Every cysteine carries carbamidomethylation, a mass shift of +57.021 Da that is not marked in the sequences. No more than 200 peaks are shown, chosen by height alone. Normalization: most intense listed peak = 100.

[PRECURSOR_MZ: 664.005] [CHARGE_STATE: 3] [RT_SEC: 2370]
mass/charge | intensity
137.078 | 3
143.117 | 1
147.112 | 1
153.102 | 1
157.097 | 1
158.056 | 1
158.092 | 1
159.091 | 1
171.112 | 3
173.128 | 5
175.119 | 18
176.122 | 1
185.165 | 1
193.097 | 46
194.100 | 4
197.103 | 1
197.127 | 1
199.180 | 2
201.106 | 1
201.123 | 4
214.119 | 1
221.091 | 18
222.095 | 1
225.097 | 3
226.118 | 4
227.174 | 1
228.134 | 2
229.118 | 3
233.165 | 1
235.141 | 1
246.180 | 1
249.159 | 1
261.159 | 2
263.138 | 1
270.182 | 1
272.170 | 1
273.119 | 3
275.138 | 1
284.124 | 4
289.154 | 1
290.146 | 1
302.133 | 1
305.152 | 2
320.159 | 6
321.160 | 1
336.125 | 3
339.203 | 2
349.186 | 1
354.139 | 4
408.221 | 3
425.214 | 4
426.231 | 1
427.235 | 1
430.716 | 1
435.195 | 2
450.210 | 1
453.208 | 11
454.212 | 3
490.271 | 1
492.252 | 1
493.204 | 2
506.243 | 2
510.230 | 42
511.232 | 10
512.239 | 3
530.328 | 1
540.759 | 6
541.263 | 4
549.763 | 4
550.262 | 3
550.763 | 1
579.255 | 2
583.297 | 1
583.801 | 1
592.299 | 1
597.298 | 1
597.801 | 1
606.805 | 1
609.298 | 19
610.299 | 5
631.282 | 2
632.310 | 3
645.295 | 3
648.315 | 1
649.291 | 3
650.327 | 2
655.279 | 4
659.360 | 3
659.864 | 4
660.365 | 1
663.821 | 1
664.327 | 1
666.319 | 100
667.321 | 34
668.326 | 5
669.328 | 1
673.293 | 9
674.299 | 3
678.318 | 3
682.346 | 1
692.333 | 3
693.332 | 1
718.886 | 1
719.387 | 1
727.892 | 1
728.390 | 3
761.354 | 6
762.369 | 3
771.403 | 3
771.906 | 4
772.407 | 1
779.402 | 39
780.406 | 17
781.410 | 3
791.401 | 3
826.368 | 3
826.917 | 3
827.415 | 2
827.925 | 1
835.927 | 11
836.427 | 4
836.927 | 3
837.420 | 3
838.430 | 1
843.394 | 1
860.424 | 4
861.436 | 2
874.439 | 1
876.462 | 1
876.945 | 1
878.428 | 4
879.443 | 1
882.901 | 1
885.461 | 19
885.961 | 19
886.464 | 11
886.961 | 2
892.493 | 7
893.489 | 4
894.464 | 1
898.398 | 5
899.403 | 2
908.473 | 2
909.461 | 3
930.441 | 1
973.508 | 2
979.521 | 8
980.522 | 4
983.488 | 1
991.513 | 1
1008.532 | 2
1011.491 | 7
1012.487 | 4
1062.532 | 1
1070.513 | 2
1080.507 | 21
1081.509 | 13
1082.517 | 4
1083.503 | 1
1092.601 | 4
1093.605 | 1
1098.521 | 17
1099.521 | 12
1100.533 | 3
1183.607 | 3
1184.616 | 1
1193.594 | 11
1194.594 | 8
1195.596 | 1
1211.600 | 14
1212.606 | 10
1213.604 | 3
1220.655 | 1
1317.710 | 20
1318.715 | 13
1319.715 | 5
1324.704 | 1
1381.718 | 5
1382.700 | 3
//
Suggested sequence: not identified

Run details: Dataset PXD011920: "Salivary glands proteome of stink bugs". The sample: material: salivary glands (mature females); extract: soluble protein, trypsin digest. Digested with trypsin. Tandem mass spectra were obtained on Q Exactive Plus.